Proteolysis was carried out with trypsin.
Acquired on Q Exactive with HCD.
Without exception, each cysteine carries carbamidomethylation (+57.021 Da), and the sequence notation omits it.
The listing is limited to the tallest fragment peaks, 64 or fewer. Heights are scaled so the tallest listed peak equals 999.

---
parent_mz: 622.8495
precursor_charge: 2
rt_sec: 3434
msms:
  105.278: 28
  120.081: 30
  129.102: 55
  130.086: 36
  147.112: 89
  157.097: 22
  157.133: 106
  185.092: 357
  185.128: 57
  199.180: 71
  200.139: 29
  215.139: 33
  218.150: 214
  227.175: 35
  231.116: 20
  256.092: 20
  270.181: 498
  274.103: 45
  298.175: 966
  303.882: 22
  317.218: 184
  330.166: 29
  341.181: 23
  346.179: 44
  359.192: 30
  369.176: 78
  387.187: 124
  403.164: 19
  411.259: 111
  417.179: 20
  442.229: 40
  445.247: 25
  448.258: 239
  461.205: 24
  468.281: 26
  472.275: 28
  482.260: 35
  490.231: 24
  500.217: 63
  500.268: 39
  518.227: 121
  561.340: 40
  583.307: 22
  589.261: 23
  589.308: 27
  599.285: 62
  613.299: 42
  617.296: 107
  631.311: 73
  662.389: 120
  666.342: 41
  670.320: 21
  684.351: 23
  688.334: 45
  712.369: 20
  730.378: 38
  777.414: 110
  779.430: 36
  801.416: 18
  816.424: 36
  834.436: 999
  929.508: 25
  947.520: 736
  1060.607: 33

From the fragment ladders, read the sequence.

From precursor m/z 622.8495 and charge 2+, the neutral mass comes to 1243.684 Da.

For the y series, read from the C-terminus and start from water plus a proton (19.018):
y1 147.112: +128.094 = K
y2 218.150: +71.038 = A
y3 317.218: +99.068 = V
y4 448.258: +131.040 = M
y5 561.340: +113.082 = L/I
y6 662.389: +101.049 = T
y7 777.414: +115.025 = D
y8 834.436: +57.022 = G
y9 947.520: +113.084 = L/I
y10 1060.607: +113.087 = L/I
From the last y ion up to MH+: 184.08 = maybe P + S; order not shown

b ions in order from the N-terminus, measured from a proton (1.007):
b2 185.092: +184.085 = maybe P + S; order not shown
b3 298.175: +113.083 = L/I
b4 411.259: +113.084 = L/I
b5 468.281: +57.022 = G
b6 583.307: +115.026 = D
b7 684.351: +101.044 = T

Putting the steps together: [184.085]LLGDTLMVAK. This is not a full sequence. L is written for L/I.

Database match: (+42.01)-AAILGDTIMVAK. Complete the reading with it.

- (+42.01)-AA: calculated 184.085, observed 184.085
Peptide mass: 1243.685 Da (calculated).

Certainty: 99%
Peak identities:
y1-H2O	129.102
y1-NH3	130.086
y1	147.112
a2	157.097
int. AI-CO	157.133
b2	185.092
int. AI	185.128
int. IL-CO	199.180
y2-H2O	200.139
int. TI	215.139
y2	218.150
int. IL	227.175
int. MV	231.116
int. GDT-H2O	256.092
a3	270.181
int. GDT	274.103
b3	298.175
y3	317.218
int. DTI	330.166
int. TIM	346.179
int. LGDT	387.187
b4	411.259
int. TIMV	445.247
y4	448.258
int. DTIM	461.205
b5	468.281
y5	561.340
b6	583.307
y6	662.389
b7-H2O	666.342
b7	684.351
y7	777.414
b8-H2O	779.430
y8-H2O	816.424
y8	834.436
y9-H2O	929.508
y9	947.520
y10	1060.607